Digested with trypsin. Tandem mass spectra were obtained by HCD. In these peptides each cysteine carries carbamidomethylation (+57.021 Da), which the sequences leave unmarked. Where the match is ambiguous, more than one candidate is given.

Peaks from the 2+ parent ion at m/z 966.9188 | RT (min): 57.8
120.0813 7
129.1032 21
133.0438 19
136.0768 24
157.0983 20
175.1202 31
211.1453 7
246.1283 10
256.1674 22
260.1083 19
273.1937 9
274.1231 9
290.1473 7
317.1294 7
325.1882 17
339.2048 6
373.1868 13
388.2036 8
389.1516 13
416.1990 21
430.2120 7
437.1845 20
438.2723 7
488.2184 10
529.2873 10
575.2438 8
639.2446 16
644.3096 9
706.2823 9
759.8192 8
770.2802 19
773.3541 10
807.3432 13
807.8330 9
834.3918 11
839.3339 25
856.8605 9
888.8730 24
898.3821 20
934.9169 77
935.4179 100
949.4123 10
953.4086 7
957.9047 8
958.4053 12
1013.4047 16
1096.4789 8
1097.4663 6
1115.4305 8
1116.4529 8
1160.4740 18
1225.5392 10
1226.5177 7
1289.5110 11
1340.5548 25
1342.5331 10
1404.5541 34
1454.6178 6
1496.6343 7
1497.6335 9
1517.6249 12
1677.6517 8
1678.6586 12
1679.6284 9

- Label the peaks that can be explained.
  [(175.12, "y1 +R"), (290.15, "y2 +D"), (437.18, "y3 +M[Oxidation]"), (639.24, "y5 +SD"), (770.28, "y6 +M"), (898.38, "y7 +K"), (1013.40, "y8 +D"), (1160.47, "y9 +F"), (1289.51, "y10 +E"), (1404.55, "y11 +D"), (1517.62, "y12 +I"), (1677.65, "y13 +C"), (839.33, "y13^2+"), (888.87, "y14^2+ +V"), (157.10, "b2 +GV"), (256.17, "b3 +V"), (416.20, "b4 +C"), (529.29, "b5 +I"), (644.31, "b6 +D"), (773.35, "b7 +E"), (1496.63, "b13"), (373.19, "y3-CH4SO"), (575.24, "y5-CH4SO"), (706.28, "y6-CH4SO"), (949.41, "y8-CH4SO"), (1096.48, "y9-CH4SO"), (1340.55, "y11-CH4SO"), (129.10, "a2"), (388.20, "a4"), (934.92, "precursor-CH4SO^2+"), (957.90, "precursor-H2O^2+"), (958.41, "precursor-NH3^2+"), (246.13, "internal-CI-CO"), (260.11, "internal-VC"), (274.12, "internal-CI"), (389.15, "internal-CID"), (488.22, "internal-VCID"), (120.08, "F immonium"), (133.04, "C(cam) immonium"), (935.42, "precursor-CH4SO^2+ 13C"), (1497.63, "b13 13C"), (1678.66, "y13 13C")]

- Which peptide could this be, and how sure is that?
  #1 GVVCIDEFDKMSDM[Oxidation]DR: very high

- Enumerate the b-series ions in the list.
  b2, b3, b4, b5, b6, b7 and b13.

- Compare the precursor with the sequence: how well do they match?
  Error in ppm: +8.6 (calculated m/z 966.9104).